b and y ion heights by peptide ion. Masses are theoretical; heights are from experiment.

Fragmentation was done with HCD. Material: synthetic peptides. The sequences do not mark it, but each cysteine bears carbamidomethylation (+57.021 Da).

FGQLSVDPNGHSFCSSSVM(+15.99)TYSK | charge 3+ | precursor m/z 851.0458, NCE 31
147.113|8 "y1"
199.108|2 "y3^2"
205.097|21 "b2"
234.145|18 "y2"
333.156|100 "b3"
397.208|13 "y3"
446.240|10 "b4"
498.256|15 "y4"
533.272|5 "b5"
620.291|2 "b12^2"
645.291|11 "y5"
744.360|5 "y6"
747.367|2 "b7"
768.827|4 "y13^2"
797.337|7 "y14^2"
831.392|7 "y7"
902.885|72 "y16^2"
904.389|7 "b17^2"
918.424|5 "y8"
960.399|21 "y17^2"
1005.456|8 "y9"
1009.933|13 "y18^2"
1053.449|41 "y19^2"
1109.991|14 "y20^2"
1165.486|7 "y10"
1312.555|9 "y11"
1399.587|12 "y12"

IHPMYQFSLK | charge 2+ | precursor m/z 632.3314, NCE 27
147.113|2 "y1"
251.150|70 "b2"
260.197|1 "y2"
347.229|1 "y3"
494.297|2 "y4"
507.260|7 "y8^2"
575.789|11 "y9^2"
622.356|1 "y5"
785.419|2 "y6"
916.460|2 "y7"
917.434|1 "b7"
1004.466|1 "b8"
1013.512|100 "y8"
1117.550|1 "b9"

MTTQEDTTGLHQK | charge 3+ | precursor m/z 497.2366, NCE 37
147.113|27 "y1"
206.619|5 "y3^2"
233.095|35 "b2"
263.161|2 "y4^2"
275.171|36 "y2"
291.672|8 "y5^2"
342.195|15 "y6^2"
392.719|8 "y7^2"
412.230|100 "y3"
450.233|7 "y8^2"
462.202|2 "b4"
514.754|2 "y9^2"
525.314|17 "y4"
582.336|93 "y5"
591.244|2 "b5"
629.307|6 "y11^2"
683.383|58 "y6"
784.431|43 "y7"
899.458|50 "y8"
1028.501|60 "y9"
1156.559|8 "y10"

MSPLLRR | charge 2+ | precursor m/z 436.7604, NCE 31
175.119|35 "y1"
219.080|12 "b2"
327.724|100 "y5^2"
331.220|2 "y2"
371.240|33 "y6^2"
444.304|5 "y3"
557.388|4 "y4"
654.441|21 "y5"
698.402|11 "b6"
741.473|6 "y6"

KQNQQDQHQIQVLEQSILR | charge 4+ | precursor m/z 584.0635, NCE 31
175.119|12 "y1"
201.147|1 "y3^2"
244.663|1 "y4^2"
250.135|1 "b4^2"
288.203|16 "y2"
308.692|1 "y5^2"
371.204|2 "b3"
371.678|1 "b6^2"
401.287|10 "y3"
416.874|1 "b10^3"
429.756|1 "y7^2"
459.560|4 "b11^3"
488.319|43 "y4"
492.583|1 "b12^3"
499.262|1 "b4"
504.236|4 "b8^2"
568.266|32 "b9^2"
616.378|49 "y5"
624.808|46 "b10^2"
627.321|1 "b5"
688.837|100 "b11^2"
738.371|76 "b12^2"
742.348|7 "b6"
745.420|60 "y6"
794.913|15 "b13^2"
858.504|15 "y7"
870.406|1 "b7"
923.464|1 "b15^2"
957.573|3 "y8"
1007.465|4 "b8"
1135.524|1 "b9"
1248.608|1 "b10"

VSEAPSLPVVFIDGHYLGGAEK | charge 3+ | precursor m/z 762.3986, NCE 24
147.113|1 "y1"
187.108|21 "b2"
276.155|1 "y2"
316.150|24 "b3"
347.193|1 "y3"
387.187|30 "b4"
404.214|1 "y4"
437.725|1 "y8^2"
461.235|3 "y5"
466.235|1 "y9^2"
484.240|1 "b5"
523.749|1 "y10^2"
571.272|1 "b6"
574.320|2 "y6"
580.291|1 "y11^2"
653.825|1 "y12^2"
684.356|2 "b7"
703.359|2 "y13^2"
737.383|1 "y7"
752.893|1 "y14^2"
801.420|39 "y15^2"
857.962|6 "y16^2"
874.442|1 "y8"
880.477|1 "b9"
901.478|7 "y17^2"
931.463|4 "y9"
941.491|3 "b18^2"
950.004|100 "y18^2"
979.546|1 "b10"
985.523|17 "y19^2"
1046.490|4 "y10"
1050.044|6 "y20^2"
1093.560|5 "y21^2"
1159.574|3 "y11"
1306.643|5 "y12"
1405.711|2 "y13"
1504.779|1 "y14"
1601.832|4 "y15"

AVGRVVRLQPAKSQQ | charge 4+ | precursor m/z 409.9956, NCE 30
147.076|22 "y1"
171.113|8 "b2"
192.621|1 "b4^2"
275.135|1 "y2"
284.524|1 "b8^3"
327.210|1 "b9^3"
329.680|2 "y6^2"
362.167|1 "y3"
369.740|1 "b7^2"
384.235|1 "b4"
425.938|2 "b12^3"
454.949|3 "b13^3"
470.616|1 "y12^3"
483.304|1 "b5"
489.623|100 "y13^3"
497.635|3 "b14^3"
522.646|62 "y14^3"
528.301|1 "y9^2"
538.838|10 "b10^2"
561.299|1 "y5"
574.357|16 "b11^2"
577.836|1 "y10^2"
627.370|3 "y11^2"
638.404|8 "b12^2"
658.352|4 "y6"

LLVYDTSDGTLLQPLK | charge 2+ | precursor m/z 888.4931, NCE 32
147.113|11 "y1"
227.175|100 "b2"
260.197|5 "y2"
326.244|23 "b3"
357.250|49 "y3"
485.308|11 "y4"
489.307|1 "b4"
598.392|10 "y5"
604.334|2 "b5"
705.382|2 "b6"
711.476|6 "y6"
725.875|1 "y13^2"
775.409|2 "y14^2"
812.524|3 "y7"
869.545|15 "y8"
984.572|12 "y9"
1065.510|1 "b10"
1071.604|16 "y10"
1172.652|18 "y11"
1178.594|1 "b11"
1287.679|23 "y12"
1450.742|28 "y13"
1549.811|9 "y14"

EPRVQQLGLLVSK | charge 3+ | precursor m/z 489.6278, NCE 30
147.113|6 "y1"
223.652|1 "y4^2"
227.103|1 "b2"
234.145|27 "y2"
280.194|1 "y5^2"
333.213|22 "y3"
365.247|1 "y7^2"
369.698|2 "b6^2"
446.297|25 "y4"
454.751|1 "b8^2"
559.381|11 "y5"
610.331|7 "b5"
616.403|100 "y6"
620.890|2 "y11^2"
669.417|3 "y12^2"
729.487|25 "y7"
738.389|13 "b6"
851.473|1 "b7"
857.545|3 "y8"
908.495|2 "b8"
1021.579|1 "b9"

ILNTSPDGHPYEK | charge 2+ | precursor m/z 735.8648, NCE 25
147.113|4 "y1"
227.175|28 "b2"
276.155|4 "y2"
341.218|16 "b3"
423.193|6 "y7^2"
439.219|2 "y3"
442.266|10 "b4"
471.719|3 "y8^2"
515.235|4 "y9^2"
529.298|12 "b5"
536.271|40 "y4"
565.759|4 "y10^2"
622.781|52 "y11^2"
662.812|1 "b12^2"
673.330|3 "y5"
679.323|23 "y12^2"
730.352|14 "y6"
741.378|2 "b7"
845.379|4 "y7"
935.458|18 "b9"
942.432|100 "y8"
1029.464|37 "y9"
1032.511|1 "b10"
1130.511|24 "y10"
1195.574|2 "b11"
1244.554|38 "y11"
1324.617|4 "b12"
1357.638|3 "y12"